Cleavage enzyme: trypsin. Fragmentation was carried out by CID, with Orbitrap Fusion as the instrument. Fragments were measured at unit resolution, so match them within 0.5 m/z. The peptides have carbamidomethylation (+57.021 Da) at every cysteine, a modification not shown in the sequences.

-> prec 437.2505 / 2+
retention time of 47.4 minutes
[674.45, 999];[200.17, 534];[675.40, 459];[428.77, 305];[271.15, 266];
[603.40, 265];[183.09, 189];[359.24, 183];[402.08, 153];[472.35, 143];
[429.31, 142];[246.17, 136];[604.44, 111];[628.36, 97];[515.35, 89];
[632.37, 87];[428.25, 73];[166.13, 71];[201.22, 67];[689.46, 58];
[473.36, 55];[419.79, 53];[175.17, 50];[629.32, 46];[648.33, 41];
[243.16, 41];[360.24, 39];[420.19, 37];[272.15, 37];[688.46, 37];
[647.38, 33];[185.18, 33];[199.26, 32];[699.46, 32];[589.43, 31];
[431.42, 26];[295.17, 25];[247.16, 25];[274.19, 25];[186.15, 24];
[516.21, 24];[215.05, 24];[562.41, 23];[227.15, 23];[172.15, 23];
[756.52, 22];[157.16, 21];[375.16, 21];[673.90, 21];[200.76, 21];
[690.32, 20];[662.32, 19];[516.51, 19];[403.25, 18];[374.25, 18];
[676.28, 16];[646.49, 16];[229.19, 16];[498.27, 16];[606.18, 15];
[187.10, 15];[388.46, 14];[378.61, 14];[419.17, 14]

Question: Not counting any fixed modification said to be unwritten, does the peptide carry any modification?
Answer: No.

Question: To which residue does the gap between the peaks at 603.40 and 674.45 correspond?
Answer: Gap: 71.05 | Match: alanine (A) | Residue mass: 71.04

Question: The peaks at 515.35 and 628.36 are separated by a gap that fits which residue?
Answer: The gap amounts to 113.01; the matching residue is leucine or isoleucine (L/I) at residue mass 113.08.

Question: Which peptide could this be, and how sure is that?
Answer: AQAMLLAR
ID confidence: very high, 99%

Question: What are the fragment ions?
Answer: 674.45 = y6+ | 200.17 = b2+ | 675.40 = y6+ isotope | 271.15 = b3+ | 603.40 = y5+ | 183.09 = b2-NH3+ | 359.24 = y3+ | 402.08 = b4+ or y7++ | 472.35 = y4+ | 246.17 = y2+ | 604.44 = y5+ isotope | 628.36 = b6+ | 515.35 = b5+ | 473.36 = y4+ isotope | 175.17 = y1+ | 629.32 = b6+ isotope | 243.16 = a3+ | 360.24 = y3+ isotope | 699.46 = b7+ | 516.21 = b5+ isotope | 172.15 = a2+ | 157.16 = y1-H2O+

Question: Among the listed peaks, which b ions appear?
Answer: b2, b3, b5, b6 and b7.